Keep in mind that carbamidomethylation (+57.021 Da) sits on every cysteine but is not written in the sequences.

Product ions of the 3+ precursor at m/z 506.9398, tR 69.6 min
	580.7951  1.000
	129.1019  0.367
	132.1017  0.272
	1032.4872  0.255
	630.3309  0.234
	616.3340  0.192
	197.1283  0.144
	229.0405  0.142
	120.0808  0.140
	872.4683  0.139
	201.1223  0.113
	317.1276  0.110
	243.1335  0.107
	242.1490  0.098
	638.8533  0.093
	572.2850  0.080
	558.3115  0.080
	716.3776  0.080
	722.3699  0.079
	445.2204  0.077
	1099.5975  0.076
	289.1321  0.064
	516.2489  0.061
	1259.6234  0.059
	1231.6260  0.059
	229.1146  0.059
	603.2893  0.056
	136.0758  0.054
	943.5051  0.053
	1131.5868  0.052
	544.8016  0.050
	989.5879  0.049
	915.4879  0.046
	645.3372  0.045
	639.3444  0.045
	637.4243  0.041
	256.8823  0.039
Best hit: KCGVISPRFDVQL
Certainty: 99%
PTMs: only the fixed ones
Matched intensity: 51%
Bonds covered: 6 of 12
From protein: Small ribosomal subunit protein uS8 (RPS15A, P62244)
Protein's organism: Homo sapiens
Precursor neutral mass: 1517.798 Da
Residues the ladder does not order: K1-C2, G3-V4, I5-S6, P7-D10
Interpreted peaks:
580.7951  b10²⁺
132.1017  y1
630.3309  b11²⁺
120.0808  immonium F
201.1223  int. IS
317.1276  int. CGV
243.1335  y2-NH3
242.1490  y2-H2O
572.2850  b10-NH3²⁺
445.2204  b4
289.1321  b2
943.5051  y8-H2O
645.3372  b6

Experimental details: Sample organism: Homo sapiens. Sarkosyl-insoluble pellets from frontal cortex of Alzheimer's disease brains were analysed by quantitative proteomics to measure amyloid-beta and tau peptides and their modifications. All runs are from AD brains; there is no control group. The sample: material: frontal cortex; clinical group: Alzheimer's disease. The proteins were cleaved with Lys-N. Fragmentation was carried out by HCD, with Orbitrap Eclipse as the instrument.